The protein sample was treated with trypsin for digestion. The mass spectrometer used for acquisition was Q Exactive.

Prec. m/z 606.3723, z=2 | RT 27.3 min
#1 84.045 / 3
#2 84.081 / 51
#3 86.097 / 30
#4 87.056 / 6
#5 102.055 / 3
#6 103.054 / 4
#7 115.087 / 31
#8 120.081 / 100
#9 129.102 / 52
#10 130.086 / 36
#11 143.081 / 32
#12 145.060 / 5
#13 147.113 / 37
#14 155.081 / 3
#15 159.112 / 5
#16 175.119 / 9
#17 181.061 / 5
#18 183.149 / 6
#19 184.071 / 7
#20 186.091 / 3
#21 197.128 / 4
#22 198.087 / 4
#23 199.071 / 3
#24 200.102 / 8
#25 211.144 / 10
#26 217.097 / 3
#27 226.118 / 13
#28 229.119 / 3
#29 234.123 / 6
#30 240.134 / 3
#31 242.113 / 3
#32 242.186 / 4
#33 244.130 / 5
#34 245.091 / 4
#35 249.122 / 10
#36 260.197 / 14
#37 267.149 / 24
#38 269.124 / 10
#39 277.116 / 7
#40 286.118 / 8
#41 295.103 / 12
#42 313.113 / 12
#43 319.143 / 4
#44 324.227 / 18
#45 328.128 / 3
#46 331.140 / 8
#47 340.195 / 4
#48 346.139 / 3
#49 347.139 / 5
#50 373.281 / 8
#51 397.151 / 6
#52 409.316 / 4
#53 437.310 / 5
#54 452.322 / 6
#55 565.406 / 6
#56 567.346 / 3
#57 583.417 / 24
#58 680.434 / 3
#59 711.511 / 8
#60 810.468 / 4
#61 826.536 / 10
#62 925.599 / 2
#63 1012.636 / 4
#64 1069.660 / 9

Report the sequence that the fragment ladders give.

Converting the precursor at m/z 606.3723 (2+) to neutral mass gives 1210.730 Da.

For the y series, read from the C-terminus and start from water plus a proton (19.018):
y1 147.113: +128.095 = K
y2 260.197: +113.084 = L/I
y3 373.281: +113.084 = L/I
y5 583.417: +210.136 = a gap that fits L/I + P (order open)
y6 711.511: +128.094 = K
y7 826.536: +115.025 = D
y8 925.599: +99.063 = V
y9 1012.636: +87.037 = S
y10 1069.660: +57.024 = G
From the last y ion to the intact peptide (MH+): 142.08 = perhaps A + A

Start at 1.007 (a proton) and follow the b series from the N-terminus:
b2 143.081: +142.074 = perhaps A + A
b3 200.102: +57.021 = G

Reading, N- to C-terminus: {142.074}GSVDK{210.136}LLK (unresolved stretches are given as masses). Each L may be isoleucine.

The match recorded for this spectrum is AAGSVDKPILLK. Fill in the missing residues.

- AA: calculated 142.074, observed 142.074
- PI: calculated 210.137, observed 210.136
Whole peptide: calculated 1210.729 Da, measured 1210.730.

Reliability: 0.99
Fragment matches: K-NH3 immonium at 84.081 | L/I immonium at 86.097 | a2 at 115.087 | y1-H2O at 129.102 | y1-NH3 at 130.086 | b2 at 143.081 | y1 at 147.113 | b3 at 200.102 | internal-GSV-H2O at 226.118 | y2-H2O at 242.186 | internal-GSV at 244.130 | y2 at 260.197 | b4-H2O at 269.124 | internal-PIL at 324.227 | y3 at 373.281 | internal-PILL at 437.310 | internal-KPIL at 452.322 | y5 at 583.417 | y6 at 711.511 | y7 at 826.536 | y8 at 925.599 | y9 at 1012.636 | y10 at 1069.660